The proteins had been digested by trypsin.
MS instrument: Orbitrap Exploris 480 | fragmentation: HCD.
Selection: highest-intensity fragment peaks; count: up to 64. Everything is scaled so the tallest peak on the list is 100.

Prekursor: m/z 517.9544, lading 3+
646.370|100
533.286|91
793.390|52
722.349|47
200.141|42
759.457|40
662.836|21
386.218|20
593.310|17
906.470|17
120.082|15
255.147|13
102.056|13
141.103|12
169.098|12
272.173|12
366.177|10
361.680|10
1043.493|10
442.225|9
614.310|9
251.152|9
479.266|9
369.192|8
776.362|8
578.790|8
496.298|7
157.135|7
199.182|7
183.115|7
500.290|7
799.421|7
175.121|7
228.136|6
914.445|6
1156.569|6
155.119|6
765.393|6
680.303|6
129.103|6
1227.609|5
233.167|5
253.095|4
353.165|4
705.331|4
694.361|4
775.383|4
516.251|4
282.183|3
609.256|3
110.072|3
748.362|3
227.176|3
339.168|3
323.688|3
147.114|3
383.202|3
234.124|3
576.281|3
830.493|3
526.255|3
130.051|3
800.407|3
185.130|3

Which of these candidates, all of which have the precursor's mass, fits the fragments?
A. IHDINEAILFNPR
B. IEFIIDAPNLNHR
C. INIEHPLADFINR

A = IHDINEAILFNPR. The b and y ion matches total 16 for A, 1 for B and 2 for C.

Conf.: 90%
Ions assigned: 102.056 immonium E | 110.072 immonium H | 120.082 immonium F | 157.135 int. AI-CO | 175.121 y1 | 185.130 int. AI | 199.182 int. IL-CO | 200.141 int. IN-CO | 227.176 int. IL | 228.136 int. IN | 251.152 b2 | 253.095 int. HD | 255.147 y2-NH3 | 272.173 y2 | 323.688 y5++ | 353.165 b6-NH3++ | 361.680 b6++ | 366.177 b3 | 369.192 y3-NH3 | 386.218 y3 | 479.266 b4 | 533.286 y4 | 576.281 b5-NH3 | 593.310 b5 | 646.370 y5 | 694.361 a6 | 705.331 b6-NH3 | 722.349 b6 | 759.457 y6 | 765.393 a7 | 775.383 b7-H2O | 776.362 b7-NH3 | 793.390 b7 | 830.493 y7 | 906.470 b8